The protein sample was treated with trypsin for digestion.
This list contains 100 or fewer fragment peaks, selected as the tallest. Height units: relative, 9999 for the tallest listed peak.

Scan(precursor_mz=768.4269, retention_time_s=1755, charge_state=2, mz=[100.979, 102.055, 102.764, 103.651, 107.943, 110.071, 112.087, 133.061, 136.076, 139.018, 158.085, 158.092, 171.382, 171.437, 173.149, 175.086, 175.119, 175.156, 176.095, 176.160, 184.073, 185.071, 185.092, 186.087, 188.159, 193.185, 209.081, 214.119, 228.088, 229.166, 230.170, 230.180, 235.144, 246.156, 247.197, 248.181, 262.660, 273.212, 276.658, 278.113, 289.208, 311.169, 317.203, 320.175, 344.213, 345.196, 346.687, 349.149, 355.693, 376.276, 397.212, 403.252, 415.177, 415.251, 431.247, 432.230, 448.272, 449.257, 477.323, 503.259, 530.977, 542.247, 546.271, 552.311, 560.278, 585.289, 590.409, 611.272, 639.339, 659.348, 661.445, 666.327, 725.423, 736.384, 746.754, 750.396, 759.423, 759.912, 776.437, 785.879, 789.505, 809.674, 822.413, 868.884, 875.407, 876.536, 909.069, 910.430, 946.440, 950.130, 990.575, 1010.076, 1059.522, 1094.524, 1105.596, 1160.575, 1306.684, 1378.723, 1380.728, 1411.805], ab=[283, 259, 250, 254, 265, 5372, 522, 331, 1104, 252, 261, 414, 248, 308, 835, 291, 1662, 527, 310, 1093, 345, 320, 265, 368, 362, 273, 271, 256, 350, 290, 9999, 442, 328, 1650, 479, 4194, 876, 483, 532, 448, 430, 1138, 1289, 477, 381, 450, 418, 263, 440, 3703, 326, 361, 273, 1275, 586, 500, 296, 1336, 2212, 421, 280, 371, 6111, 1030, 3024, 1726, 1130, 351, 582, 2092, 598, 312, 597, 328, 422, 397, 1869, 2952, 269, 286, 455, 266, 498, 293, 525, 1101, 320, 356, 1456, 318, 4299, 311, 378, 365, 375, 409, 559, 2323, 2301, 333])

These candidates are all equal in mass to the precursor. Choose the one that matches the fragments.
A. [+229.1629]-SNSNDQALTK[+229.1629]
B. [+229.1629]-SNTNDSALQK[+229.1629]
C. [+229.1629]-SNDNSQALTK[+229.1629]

C
b and y ions with a match: 12 for A, 5 for B and 15 for C.

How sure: 99%
Annotated peaks:
230.170: whole tag
289.208: a1+
317.203: b1+
376.276: y1+
403.252: a2+
431.247: b2+
477.323: y2+
546.271: b3+
590.409: y3+
661.445: y4+
759.423: p-H2O++
759.912: p-NH3++
789.505: y5+
875.407: b6+
876.536: y6+
946.440: b7+
990.575: y7+
1059.522: b8+
1105.596: y8+
1160.575: b9+